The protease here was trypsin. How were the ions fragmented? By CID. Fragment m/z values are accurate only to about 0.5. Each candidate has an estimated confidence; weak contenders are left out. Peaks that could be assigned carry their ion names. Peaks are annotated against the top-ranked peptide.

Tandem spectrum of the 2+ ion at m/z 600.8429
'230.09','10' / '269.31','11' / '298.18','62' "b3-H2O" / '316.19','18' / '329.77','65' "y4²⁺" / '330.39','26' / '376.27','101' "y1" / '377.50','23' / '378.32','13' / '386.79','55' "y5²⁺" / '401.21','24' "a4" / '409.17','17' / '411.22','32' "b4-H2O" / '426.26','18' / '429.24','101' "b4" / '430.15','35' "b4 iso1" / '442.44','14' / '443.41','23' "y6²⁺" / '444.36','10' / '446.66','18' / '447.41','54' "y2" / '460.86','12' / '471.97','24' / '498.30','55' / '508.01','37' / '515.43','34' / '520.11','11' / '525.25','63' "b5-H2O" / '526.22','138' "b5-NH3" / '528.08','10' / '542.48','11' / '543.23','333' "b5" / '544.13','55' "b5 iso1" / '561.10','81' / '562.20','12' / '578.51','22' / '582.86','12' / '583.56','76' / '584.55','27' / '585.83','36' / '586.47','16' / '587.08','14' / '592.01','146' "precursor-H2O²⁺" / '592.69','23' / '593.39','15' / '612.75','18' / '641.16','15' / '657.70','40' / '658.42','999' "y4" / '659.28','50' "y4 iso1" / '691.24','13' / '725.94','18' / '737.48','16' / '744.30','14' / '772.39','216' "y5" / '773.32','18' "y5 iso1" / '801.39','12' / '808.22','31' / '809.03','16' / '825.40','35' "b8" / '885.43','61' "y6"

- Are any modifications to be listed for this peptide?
  Yes, specifically a TMT 6/10/11-plex tag on K9.

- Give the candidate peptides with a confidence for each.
  1. VSELNPNAK(+229.16) | 99%

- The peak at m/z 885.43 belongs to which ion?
  The identity of the m/z 885.43 peak is y6: the last 6 residues (LNPNAK), charge 1+.

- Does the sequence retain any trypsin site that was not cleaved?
  There are none.